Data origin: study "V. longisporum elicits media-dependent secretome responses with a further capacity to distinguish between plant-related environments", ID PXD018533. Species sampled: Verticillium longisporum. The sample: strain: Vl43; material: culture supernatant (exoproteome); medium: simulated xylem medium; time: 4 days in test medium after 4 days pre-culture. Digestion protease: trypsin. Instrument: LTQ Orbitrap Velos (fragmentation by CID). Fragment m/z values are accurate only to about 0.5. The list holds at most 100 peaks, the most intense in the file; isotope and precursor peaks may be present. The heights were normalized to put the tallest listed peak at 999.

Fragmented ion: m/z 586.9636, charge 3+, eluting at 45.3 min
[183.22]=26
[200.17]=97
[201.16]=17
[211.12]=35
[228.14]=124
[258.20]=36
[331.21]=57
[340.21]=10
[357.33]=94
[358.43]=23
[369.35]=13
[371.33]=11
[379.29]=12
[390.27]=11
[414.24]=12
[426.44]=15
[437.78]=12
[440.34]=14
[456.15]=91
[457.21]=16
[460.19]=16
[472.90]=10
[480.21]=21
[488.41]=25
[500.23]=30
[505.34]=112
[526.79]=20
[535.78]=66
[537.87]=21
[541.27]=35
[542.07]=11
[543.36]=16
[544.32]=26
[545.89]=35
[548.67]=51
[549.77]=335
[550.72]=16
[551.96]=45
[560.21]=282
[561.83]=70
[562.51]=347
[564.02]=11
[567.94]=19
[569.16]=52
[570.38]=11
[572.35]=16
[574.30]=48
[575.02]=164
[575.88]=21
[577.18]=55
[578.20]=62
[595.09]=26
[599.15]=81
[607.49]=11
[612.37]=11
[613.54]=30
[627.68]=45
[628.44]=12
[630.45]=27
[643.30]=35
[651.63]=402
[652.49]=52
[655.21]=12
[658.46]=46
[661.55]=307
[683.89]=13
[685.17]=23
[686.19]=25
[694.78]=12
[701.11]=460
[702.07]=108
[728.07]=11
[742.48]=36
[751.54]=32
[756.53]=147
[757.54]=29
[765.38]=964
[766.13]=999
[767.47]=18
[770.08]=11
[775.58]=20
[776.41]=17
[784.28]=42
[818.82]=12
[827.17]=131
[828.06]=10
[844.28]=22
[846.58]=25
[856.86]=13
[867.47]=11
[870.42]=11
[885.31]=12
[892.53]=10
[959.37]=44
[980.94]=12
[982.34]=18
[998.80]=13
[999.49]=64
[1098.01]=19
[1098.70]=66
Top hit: AWIENGITNVVGDNTR
How sure: very high
Other candidates: n/a
Modifications: none; Cleavages seen: 6 of 15; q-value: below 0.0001; Neutral mass: 1757.869 Da
Marked peaks:
562.51: y5
549.77: b10(2+)
661.55: y6
756.53: a7
505.34: y4
599.15: b11(2+)
1098.70: b10
999.49: b9
751.54: y14(2+)
630.45: y12(2+)
544.32: y5-H2O